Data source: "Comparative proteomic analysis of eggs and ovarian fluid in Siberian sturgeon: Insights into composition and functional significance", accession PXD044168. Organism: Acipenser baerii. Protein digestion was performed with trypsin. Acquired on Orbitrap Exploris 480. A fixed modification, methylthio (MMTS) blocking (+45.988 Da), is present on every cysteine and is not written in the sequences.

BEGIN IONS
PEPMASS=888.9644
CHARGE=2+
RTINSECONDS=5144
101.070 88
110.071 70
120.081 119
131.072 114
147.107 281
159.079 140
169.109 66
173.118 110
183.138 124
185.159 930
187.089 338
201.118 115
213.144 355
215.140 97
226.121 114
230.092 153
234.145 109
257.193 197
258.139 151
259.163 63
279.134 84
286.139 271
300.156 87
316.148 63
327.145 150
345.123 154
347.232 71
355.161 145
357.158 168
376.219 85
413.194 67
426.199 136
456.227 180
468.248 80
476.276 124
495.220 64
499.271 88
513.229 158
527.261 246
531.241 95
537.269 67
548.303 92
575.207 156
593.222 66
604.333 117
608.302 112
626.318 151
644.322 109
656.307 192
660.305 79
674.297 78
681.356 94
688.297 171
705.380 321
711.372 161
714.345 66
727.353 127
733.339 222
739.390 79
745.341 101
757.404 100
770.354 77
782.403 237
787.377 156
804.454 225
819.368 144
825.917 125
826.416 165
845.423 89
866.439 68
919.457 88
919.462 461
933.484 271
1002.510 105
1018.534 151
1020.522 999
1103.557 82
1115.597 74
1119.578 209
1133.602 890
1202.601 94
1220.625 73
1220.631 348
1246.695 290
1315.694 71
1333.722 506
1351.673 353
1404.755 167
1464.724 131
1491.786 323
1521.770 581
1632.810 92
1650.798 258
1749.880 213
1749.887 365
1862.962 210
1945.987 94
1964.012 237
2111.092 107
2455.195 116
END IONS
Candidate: DAVSASLLSEVTQELSK (confident, 99%)
Precursor mass error: -0.6 ppm
Share of listed intensity explained: 35%
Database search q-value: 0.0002
Measured neutral mass: 1775.914 Da
Ions assigned:
ion	m/z
y9+	1020.522
y10+	1133.602
y12+	1333.722
y14+	1491.786
y6+	705.380
y11+	1246.695
b3+	286.139
y8+	933.484
y7+	804.454
y13+	1404.755
b9-H2O+	826.416
b6-H2O+	513.229
b7-H2O+	626.318
b4-H2O+	355.161
a2+	159.079
b5-H2O+	426.199
y4+	476.276
y5+	604.333
b7+	644.322
y2+	234.145
y9-H2O+	1002.510
b8+	757.404
b6+	531.241
imm. Q	101.070
b8-H2O+	739.390
y10-H2O+	1115.597
y3+	347.232
y12-H2O+	1315.694
internal-SEV	316.148